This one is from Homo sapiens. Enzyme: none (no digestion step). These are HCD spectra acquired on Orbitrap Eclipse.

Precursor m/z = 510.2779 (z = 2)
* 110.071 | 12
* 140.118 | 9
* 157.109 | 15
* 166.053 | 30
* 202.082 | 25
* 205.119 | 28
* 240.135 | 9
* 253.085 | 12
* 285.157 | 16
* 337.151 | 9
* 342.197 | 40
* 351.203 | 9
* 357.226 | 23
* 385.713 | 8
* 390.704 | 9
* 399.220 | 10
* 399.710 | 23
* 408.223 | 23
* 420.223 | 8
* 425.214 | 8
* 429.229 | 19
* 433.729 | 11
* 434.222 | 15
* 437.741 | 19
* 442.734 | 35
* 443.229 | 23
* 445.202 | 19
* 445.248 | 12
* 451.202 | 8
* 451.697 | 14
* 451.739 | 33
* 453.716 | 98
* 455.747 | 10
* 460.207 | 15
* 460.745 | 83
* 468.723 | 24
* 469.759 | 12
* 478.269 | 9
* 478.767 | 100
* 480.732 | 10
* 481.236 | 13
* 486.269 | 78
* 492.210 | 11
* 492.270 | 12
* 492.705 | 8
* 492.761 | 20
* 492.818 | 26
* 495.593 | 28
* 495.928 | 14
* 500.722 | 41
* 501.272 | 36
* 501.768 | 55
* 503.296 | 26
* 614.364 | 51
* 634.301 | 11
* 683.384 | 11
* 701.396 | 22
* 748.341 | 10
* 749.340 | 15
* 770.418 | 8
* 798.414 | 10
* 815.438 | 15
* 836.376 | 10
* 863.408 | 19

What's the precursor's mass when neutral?
By the relation M = (m/z − 1.00728) × 2, M is 1018.541 Da.

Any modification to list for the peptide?
None to report.

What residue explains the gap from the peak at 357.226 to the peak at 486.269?
Gap: 129.043 | Match: glutamate (E) | Residue mass: 129.043

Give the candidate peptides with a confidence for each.
RSIEKSNSV
Posterior probability: 0.99

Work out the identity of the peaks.
y2 205.119
b6-H2O^2+ 342.197
b6^2+ 351.203
b3 357.226
b7-H2O^2+ 399.220
b7-NH3^2+ 399.710
b7^2+ 408.223
b8-H2O^2+ 442.734
b8-NH3^2+ 443.229
b8^2+ 451.739
b4 486.269
parent-H2O^2+ 501.272
parent-NH3^2+ 501.768
b5 614.364
b6-H2O 683.384
b6 701.396
b7-NH3 798.414
b7 815.438

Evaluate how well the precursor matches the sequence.
Error +0.5 ppm vs. calculated m/z 510.2776.

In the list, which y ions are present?
y2.

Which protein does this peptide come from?
Lymphocyte-specific protein 1 (LSP1, P33241), residues 207 to 215.

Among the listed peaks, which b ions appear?
b3, b4, b5, b6, b7 and b8.